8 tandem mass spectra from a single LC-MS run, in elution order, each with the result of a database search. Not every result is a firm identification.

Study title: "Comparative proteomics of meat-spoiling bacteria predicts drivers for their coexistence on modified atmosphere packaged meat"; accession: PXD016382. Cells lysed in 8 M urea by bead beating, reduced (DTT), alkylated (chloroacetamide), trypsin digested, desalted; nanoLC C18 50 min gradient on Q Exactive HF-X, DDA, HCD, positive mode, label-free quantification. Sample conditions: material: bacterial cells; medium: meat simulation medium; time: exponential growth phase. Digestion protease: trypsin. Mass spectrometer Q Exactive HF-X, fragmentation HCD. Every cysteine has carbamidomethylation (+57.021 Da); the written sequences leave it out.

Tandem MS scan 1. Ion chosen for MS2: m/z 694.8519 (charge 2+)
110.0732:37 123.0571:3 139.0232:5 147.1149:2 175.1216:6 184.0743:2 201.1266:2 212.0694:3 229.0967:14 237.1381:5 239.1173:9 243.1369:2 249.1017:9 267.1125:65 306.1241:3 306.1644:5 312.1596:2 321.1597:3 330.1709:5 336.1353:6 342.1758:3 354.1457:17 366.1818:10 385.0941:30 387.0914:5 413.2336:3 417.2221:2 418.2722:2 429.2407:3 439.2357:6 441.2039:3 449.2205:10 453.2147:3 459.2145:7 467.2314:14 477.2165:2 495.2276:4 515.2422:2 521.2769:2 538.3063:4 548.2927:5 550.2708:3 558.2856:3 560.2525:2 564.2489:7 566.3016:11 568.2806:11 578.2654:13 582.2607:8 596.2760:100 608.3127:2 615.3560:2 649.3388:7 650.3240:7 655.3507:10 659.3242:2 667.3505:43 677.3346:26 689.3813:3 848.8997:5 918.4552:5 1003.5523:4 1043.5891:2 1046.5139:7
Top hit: NNIQNDYLTHR via the M+1 peak, 75%
Neutral mass: 1387.689 Da (M+1 peak)
Fragment ions:
110.0732 37 immonium H
123.0571 3 ?
139.0232 5 ?
147.1149 2 ?
175.1216 6 y1
184.0743 2 ?
201.1266 2 ?
212.0694 3 b2-NH3
229.0967 14 b2
237.1381 5 ?
239.1173 9 ?
243.1369 2 ?
249.1017 9 ?
267.1125 65 ?
306.1241 3 ?
306.1644 5 ?
312.1596 2 ?
321.1597 3 ?
330.1709 5 ?
336.1353 6 ?
342.1758 3 ?
354.1457 17 ?
366.1818 10 ?
385.0941 30 ?
387.0914 5 ?
413.2336 3 y3
417.2221 2 ?
418.2722 2 ?
429.2407 3 ?
439.2357 6 ?
441.2039 3 ?
449.2205 10 ?
453.2147 3 b4-NH3
459.2145 7 ?
467.2314 14 ?
477.2165 2 ?
495.2276 4 ?
515.2422 2 y8-NH3++
521.2769 2 ?
538.3063 4 ?
548.2927 5 ?
550.2708 3 ?
558.2856 3 ?
560.2525 2 ?
564.2489 7 ?
566.3016 11 ?
568.2806 11 ?
578.2654 13 ?
582.2607 8 ?
596.2760 100 ?
608.3127 2 ?
615.3560 2 ?
649.3388 7 ?
650.3240 7 ?
655.3507 10 ?
659.3242 2 ?
667.3505 43 ?
677.3346 26 ?
689.3813 3 y5
848.8997 5 ?
918.4552 5 y7
1003.5523 4 ?
1043.5891 2 ?
1046.5139 7 y8

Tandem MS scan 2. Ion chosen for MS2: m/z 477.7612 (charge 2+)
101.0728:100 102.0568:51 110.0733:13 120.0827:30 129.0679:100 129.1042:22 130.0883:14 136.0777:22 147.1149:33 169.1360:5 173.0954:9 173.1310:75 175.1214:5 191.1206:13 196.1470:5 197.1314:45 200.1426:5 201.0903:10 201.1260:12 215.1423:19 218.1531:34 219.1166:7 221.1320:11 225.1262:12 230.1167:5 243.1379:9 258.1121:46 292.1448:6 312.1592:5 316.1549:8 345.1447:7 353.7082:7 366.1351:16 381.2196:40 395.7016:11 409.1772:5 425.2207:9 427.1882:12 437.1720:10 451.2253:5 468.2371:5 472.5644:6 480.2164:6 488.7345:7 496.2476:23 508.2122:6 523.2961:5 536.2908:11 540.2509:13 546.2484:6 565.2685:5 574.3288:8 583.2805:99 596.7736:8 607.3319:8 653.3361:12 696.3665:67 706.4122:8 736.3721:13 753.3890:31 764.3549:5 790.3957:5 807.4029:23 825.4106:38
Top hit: SITENYVK via the M+1 peak, 25%
Neutral mass: 953.508 Da (M+1 peak)
Fragment ions:
101.0728 100 ?
102.0568 51 immonium E
110.0733 13 ?
120.0827 30 ?
129.0679 100 ?
129.1042 22 y1-H2O
130.0883 14 y1-NH3
136.0777 22 immonium Y
147.1149 33 y1
169.1360 5 ?
173.0954 9 ?
173.1310 75 a2
175.1214 5 ?
191.1206 13 ?
196.1470 5 ?
197.1314 45 ?
200.1426 5 ?
201.0903 10 ?
201.1260 12 b2
215.1423 19 ?
218.1531 34 ?
219.1166 7 ?
221.1320 11 ?
225.1262 12 ?
230.1167 5 ?
243.1379 9 ?
258.1121 46 ?
292.1448 6 ?
312.1592 5 ?
316.1549 8 ?
345.1447 7 ?
353.7082 7 ?
366.1351 16 ?
381.2196 40 ?
395.7016 11 ?
409.1772 5 ?
425.2207 9 ?
427.1882 12 ?
437.1720 10 ?
451.2253 5 ?
468.2371 5 ?
472.5644 6 ?
480.2164 6 ?
488.7345 7 ?
496.2476 23 ?
508.2122 6 ?
523.2961 5 y4
536.2908 11 ?
540.2509 13 ?
546.2484 6 ?
565.2685 5 ?
574.3288 8 ?
583.2805 99 ?
596.7736 8 ?
607.3319 8 ?
653.3361 12 ?
696.3665 67 ?
706.4122 8 ?
736.3721 13 ?
753.3890 31 y6
764.3549 5 ?
790.3957 5 ?
807.4029 23 b7
825.4106 38 ?

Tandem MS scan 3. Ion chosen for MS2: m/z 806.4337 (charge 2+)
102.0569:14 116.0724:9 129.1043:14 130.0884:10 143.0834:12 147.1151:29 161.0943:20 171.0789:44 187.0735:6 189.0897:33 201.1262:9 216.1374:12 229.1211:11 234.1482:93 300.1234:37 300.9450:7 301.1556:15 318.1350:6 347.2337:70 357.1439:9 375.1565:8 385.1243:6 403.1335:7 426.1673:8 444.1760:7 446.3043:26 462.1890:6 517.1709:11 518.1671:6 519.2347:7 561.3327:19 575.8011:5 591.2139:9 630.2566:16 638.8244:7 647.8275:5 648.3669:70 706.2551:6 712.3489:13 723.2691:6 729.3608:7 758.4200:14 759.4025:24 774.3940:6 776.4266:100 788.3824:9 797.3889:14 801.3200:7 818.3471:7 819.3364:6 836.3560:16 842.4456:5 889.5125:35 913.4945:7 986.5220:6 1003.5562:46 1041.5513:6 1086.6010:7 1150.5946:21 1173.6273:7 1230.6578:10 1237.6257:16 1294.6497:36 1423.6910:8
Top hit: EVLTQQALNEGKPAN, 55%
Neutral mass: 1610.853 Da
Fragment ions:
102.0569 14 a1
116.0724 9 ?
129.1043 14 ?
130.0884 10 ?
143.0834 12 ?
147.1151 29 ?
161.0943 20 ?
171.0789 44 ?
187.0735 6 y2-NH3
189.0897 33 ?
201.1262 9 a2
216.1374 12 ?
229.1211 11 b2
234.1482 93 ?
300.1234 37 ?
300.9450 7 ?
301.1556 15 y3
318.1350 6 ?
347.2337 70 ?
357.1439 9 ?
375.1565 8 ?
385.1243 6 ?
403.1335 7 ?
426.1673 8 ?
444.1760 7 ?
446.3043 26 ?
462.1890 6 ?
517.1709 11 ?
518.1671 6 ?
519.2347 7 ?
561.3327 19 ?
575.8011 5 ?
591.2139 9 ?
630.2566 16 ?
638.8244 7 ?
647.8275 5 ?
648.3669 70 ?
706.2551 6 ?
712.3489 13 ?
723.2691 6 ?
729.3608 7 y7
758.4200 14 ?
759.4025 24 ?
774.3940 6 ?
776.4266 100 ?
788.3824 9 ?
797.3889 14 ?
801.3200 7 ?
818.3471 7 ?
819.3364 6 ?
836.3560 16 ?
842.4456 5 y8
889.5125 35 ?
913.4945 7 y9
986.5220 6 ?
1003.5562 46 ?
1041.5513 6 y10
1086.6010 7 ?
1150.5946 21 ?
1173.6273 7 ?
1230.6578 10 ?
1237.6257 16 ?
1294.6497 36 ?
1423.6910 8 ?

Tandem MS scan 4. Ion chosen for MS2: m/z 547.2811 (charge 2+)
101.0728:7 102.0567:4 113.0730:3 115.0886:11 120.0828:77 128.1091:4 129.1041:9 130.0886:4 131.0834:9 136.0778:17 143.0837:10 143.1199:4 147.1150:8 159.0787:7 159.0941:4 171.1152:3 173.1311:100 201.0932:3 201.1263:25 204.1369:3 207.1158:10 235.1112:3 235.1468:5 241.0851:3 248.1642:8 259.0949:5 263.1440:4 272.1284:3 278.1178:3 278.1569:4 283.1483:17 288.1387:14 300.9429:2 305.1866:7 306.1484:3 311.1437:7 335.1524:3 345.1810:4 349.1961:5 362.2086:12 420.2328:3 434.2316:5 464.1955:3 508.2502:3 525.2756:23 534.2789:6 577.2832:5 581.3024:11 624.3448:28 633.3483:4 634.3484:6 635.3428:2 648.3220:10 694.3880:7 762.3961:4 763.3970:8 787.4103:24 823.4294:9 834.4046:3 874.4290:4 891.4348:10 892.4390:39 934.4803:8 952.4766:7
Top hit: ASFYVYNTK via the M+1 peak, 99%
Modified residues: none | Formula: C52H73N11O15 | Calculated monoisotopic mass: 1091.5288 Da | Intensity explained: 40% | Source protein: Cysteine desulfurase (sufS, A0A1D2JWC2) | Position in protein: 380-388 | Neutral mass: 1092.548 Da (M+1 peak)
Fragment ions:
101.0728 7 ?
102.0567 4 ?
113.0730 3 ?
115.0886 11 ?
120.0828 77 immonium F
128.1091 4 ?
129.1041 9 y1-H2O
130.0886 4 y1-NH3
131.0834 9 a2
136.0778 17 immonium Y
143.0837 10 ?
143.1199 4 ?
147.1150 8 y1
159.0787 7 b2
159.0941 4 ?
171.1152 3 ?
173.1311 100 ?
201.0932 3 ?
201.1263 25 ?
204.1369 3 ?
207.1158 10 ?
235.1112 3 ?
235.1468 5 ?
241.0851 3 ?
248.1642 8 y2
259.0949 5 ?
263.1440 4 y4++
272.1284 3 ?
278.1178 3 ?
278.1569 4 a3
283.1483 17 ?
288.1387 14 b3-H2O
300.9429 2 ?
305.1866 7 ?
306.1484 3 b3
311.1437 7 ?
335.1524 3 ?
345.1810 4 y3-NH3
349.1961 5 ?
362.2086 12 y3
420.2328 3 ?
434.2316 5 ?
464.1955 3 ?
508.2502 3 y4-NH3
525.2756 23 y4
534.2789 6 ?
577.2832 5 ?
581.3024 11 ?
624.3448 28 y5
633.3483 4 ?
634.3484 6 ?
635.3428 2 ?
648.3220 10 ?
694.3880 7 ?
762.3961 4 ?
763.3970 8 ?
787.4103 24 y6
823.4294 9 ?
834.4046 3 ?
874.4290 4 ?
891.4348 10 ?
892.4390 39 ?
934.4803 8 y7
952.4766 7 ?

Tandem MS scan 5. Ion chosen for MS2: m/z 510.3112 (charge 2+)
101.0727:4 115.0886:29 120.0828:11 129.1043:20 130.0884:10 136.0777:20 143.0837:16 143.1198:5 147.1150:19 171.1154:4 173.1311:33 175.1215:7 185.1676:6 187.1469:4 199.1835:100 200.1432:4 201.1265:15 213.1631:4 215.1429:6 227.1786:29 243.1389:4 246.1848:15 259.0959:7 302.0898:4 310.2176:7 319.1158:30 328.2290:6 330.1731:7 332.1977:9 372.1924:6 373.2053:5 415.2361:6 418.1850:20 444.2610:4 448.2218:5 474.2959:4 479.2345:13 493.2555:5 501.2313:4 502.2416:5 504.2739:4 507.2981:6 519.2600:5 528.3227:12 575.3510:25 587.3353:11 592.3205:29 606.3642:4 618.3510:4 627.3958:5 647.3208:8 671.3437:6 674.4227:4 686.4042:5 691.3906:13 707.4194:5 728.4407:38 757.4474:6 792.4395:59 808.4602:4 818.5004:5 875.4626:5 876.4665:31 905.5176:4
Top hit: LITVIM(ox)NAK via the M+1 peak, 99%
Modified residues: oxidation on M6 | Formula: C45H83N11O13S | Calculated monoisotopic mass: 1017.5893 Da | Intensity explained: 50% | Neutral mass: 1018.608 Da (M+1 peak)
Fragment ions:
101.0727 4 ?
115.0886 29 ?
120.0828 11 ?
129.1043 20 y1-H2O
130.0884 10 y1-NH3
136.0777 20 ?
143.0837 16 ?
143.1198 5 ?
147.1150 19 y1
171.1154 4 ?
173.1311 33 ?
175.1215 7 ?
185.1676 6 ?
187.1469 4 ?
199.1835 100 a2
200.1432 4 y2-H2O
201.1265 15 y2-NH3
213.1631 4 ?
215.1429 6 ?
227.1786 29 b2
243.1389 4 ?
246.1848 15 ?
259.0959 7 ?
302.0898 4 ?
310.2176 7 b3-H2O
319.1158 30 ?
328.2290 6 b3
330.1731 7 ?
332.1977 9 y3
372.1924 6 ?
373.2053 5 ?
415.2361 6 y4-CH4SO
418.1850 20 ?
444.2610 4 y8-H2O++
448.2218 5 ?
474.2959 4 ?
479.2345 13 y4
493.2555 5 ?
501.2313 4 ?
502.2416 5 ?
504.2739 4 ?
507.2981 6 ?
519.2600 5 ?
528.3227 12 y5-CH4SO
575.3510 25 ?
587.3353 11 ?
592.3205 29 y5
606.3642 4 ?
618.3510 4 ?
627.3958 5 y6-CH4SO
647.3208 8 ?
671.3437 6 ?
674.4227 4 ?
686.4042 5 ?
691.3906 13 y6
707.4194 5 ?
728.4407 38 y7-CH4SO
757.4474 6 ?
792.4395 59 y7
808.4602 4 ?
818.5004 5 ?
875.4626 5 ?
876.4665 31 ?
905.5176 4 y8

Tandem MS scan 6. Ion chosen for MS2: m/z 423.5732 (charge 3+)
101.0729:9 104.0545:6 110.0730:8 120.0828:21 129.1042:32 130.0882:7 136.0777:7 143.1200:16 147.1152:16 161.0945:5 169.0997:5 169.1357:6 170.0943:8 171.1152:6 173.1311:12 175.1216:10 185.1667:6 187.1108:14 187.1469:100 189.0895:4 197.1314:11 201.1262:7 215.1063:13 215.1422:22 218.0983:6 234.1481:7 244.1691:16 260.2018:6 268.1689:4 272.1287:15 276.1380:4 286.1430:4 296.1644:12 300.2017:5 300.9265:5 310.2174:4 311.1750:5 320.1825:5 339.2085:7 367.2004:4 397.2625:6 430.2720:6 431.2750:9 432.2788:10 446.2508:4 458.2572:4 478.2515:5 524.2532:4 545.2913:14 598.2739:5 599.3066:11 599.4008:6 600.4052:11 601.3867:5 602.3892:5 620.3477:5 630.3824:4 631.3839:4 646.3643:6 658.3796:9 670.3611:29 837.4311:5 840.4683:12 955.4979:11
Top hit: TIVN(deam)GLASDHLK, 99%
Modified residues: deamidation on N4 | Formula: C55H93N15O19 | Calculated monoisotopic mass: 1267.6772 Da | Precursor mass error: +16.2 ppm | Intensity explained: 43% | Source protein: Homoserine dehydrogenase (hom, A0A1D2KIY0) | Position in protein: 141-152 | Neutral mass: 1267.698 Da
Fragment ions:
101.0729 9 ?
104.0545 6 ?
110.0730 8 immonium H
120.0828 21 ?
129.1042 32 y1-H2O
130.0882 7 y1-NH3
136.0777 7 ?
143.1200 16 ?
147.1152 16 y1
161.0945 5 ?
169.0997 5 ?
169.1357 6 ?
170.0943 8 ?
171.1152 6 ?
173.1311 12 ?
175.1216 10 ?
185.1667 6 ?
187.1108 14 ?
187.1469 100 a2
189.0895 4 ?
197.1314 11 b2-H2O
201.1262 7 ?
215.1063 13 ?
215.1422 22 b2
218.0983 6 ?
234.1481 7 ?
244.1691 16 ?
260.2018 6 y2
268.1689 4 ?
272.1287 15 internal VN(deam)G
276.1380 4 ?
286.1430 4 internal N(deam)GL
296.1644 12 ?
300.2017 5 ?
300.9265 5 ?
310.2174 4 ?
311.1750 5 ?
320.1825 5 ?
339.2085 7 ?
367.2004 4 ?
397.2625 6 y3
430.2720 6 ?
431.2750 9 ?
432.2788 10 ?
446.2508 4 ?
458.2572 4 ?
478.2515 5 y9++
524.2532 4 ?
545.2913 14 ?
598.2739 5 ?
599.3066 11 ?
599.4008 6 ?
600.4052 11 ?
601.3867 5 ?
602.3892 5 ?
620.3477 5 ?
630.3824 4 ?
631.3839 4 ?
646.3643 6 ?
658.3796 9 ?
670.3611 29 y6
837.4311 5 ?
840.4683 12 y8
955.4979 11 y9

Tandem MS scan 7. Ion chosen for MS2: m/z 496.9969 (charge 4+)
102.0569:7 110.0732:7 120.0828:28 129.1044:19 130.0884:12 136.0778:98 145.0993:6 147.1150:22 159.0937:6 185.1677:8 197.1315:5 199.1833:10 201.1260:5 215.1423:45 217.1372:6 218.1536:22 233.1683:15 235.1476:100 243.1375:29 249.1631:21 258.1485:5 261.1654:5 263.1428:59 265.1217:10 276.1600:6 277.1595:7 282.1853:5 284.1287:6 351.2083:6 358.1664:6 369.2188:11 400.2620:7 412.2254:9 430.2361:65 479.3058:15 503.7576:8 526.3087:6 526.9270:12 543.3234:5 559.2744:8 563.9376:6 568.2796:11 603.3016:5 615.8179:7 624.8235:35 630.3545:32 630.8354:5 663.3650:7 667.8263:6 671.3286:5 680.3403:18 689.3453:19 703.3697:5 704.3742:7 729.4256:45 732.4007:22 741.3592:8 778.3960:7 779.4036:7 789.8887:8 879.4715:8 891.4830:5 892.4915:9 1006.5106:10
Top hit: LYEPFEDSKEHEGYLK via the M+1 peak, 90%
Modified residues: none | Formula: C91H130N20O30 | Calculated monoisotopic mass: 1982.9262 Da | Intensity explained: 25% | Source protein: Ribosome maturation factor RimP (rimP, A0A1D2L8M6) | Position in protein: 104-119 | Neutral mass: 1983.958 Da (M+1 peak)
Fragment ions:
102.0569 7 immonium E
110.0732 7 immonium H
120.0828 28 immonium F
129.1044 19 y1-H2O
130.0884 12 y1-NH3
136.0778 98 immonium Y
145.0993 6 ?
147.1150 22 y1
159.0937 6 ?
185.1677 8 ?
197.1315 5 ?
199.1833 10 ?
201.1260 5 ?
215.1423 45 ?
217.1372 6 ?
218.1536 22 ?
233.1683 15 ?
235.1476 100 ?
243.1375 29 ?
249.1631 21 a2
258.1485 5 ?
261.1654 5 ?
263.1428 59 ?
265.1217 10 ?
276.1600 6 ?
277.1595 7 b2
282.1853 5 ?
284.1287 6 ?
351.2083 6 ?
358.1664 6 ?
369.2188 11 ?
400.2620 7 ?
412.2254 9 ?
430.2361 65 ?
479.3058 15 ?
503.7576 8 ?
526.3087 6 ?
526.9270 12 y13+++
543.3234 5 ?
559.2744 8 ?
563.9376 6 ?
568.2796 11 ?
603.3016 5 y10++
615.8179 7 ?
624.8235 35 ?
630.3545 32 ?
630.8354 5 ?
663.3650 7 ?
667.8263 6 y11++
671.3286 5 ?
680.3403 18 ?
689.3453 19 ?
703.3697 5 ?
704.3742 7 ?
729.4256 45 ?
732.4007 22 ?
741.3592 8 y12++
778.3960 7 ?
779.4036 7 ?
789.8887 8 y13++
879.4715 8 ?
891.4830 5 ?
892.4915 9 ?
1006.5106 10 ?

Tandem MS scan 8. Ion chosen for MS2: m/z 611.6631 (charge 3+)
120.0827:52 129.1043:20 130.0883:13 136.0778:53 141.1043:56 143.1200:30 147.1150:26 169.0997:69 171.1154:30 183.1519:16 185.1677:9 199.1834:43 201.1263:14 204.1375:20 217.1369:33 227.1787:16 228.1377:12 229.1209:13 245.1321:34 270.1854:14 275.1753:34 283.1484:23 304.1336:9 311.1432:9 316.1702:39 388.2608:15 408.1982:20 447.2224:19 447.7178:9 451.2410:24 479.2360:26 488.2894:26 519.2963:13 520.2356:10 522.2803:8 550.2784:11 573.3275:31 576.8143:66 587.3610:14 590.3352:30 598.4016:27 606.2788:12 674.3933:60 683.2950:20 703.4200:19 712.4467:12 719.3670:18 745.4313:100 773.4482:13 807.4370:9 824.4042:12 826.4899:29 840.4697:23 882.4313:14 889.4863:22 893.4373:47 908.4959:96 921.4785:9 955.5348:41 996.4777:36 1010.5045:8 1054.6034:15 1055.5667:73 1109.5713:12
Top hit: KQLQDLNVPIYDEEK via the M+1 peak, 70%
Neutral mass: 1831.967 Da (M+1 peak)
Fragment ions:
120.0827 52 b2-H2O++
129.1043 20 y1-H2O
130.0883 13 y1-NH3
136.0778 53 immonium Y
141.1043 56 ?
143.1200 30 ?
147.1150 26 y1
169.0997 69 ?
171.1154 30 ?
183.1519 16 ?
185.1677 9 ?
199.1834 43 ?
201.1263 14 ?
204.1375 20 ?
217.1369 33 ?
227.1787 16 ?
228.1377 12 ?
229.1209 13 ?
245.1321 34 ?
270.1854 14 ?
275.1753 34 ?
283.1484 23 ?
304.1336 9 ?
311.1432 9 ?
316.1702 39 ?
388.2608 15 ?
408.1982 20 ?
447.2224 19 y7++
447.7178 9 ?
451.2410 24 ?
479.2360 26 ?
488.2894 26 ?
519.2963 13 ?
520.2356 10 y4
522.2803 8 ?
550.2784 11 ?
573.3275 31 ?
576.8143 66 ?
587.3610 14 ?
590.3352 30 ?
598.4016 27 ?
606.2788 12 ?
674.3933 60 ?
683.2950 20 y5
703.4200 19 ?
712.4467 12 ?
719.3670 18 ?
745.4313 100 ?
773.4482 13 ?
807.4370 9 ?
824.4042 12 ?
826.4899 29 ?
840.4697 23 b7
882.4313 14 ?
889.4863 22 ?
893.4373 47 y7
908.4959 96 ?
921.4785 9 ?
955.5348 41 ?
996.4777 36 ?
1010.5045 8 ?
1054.6034 15 ?
1055.5667 73 ?
1109.5713 12 ?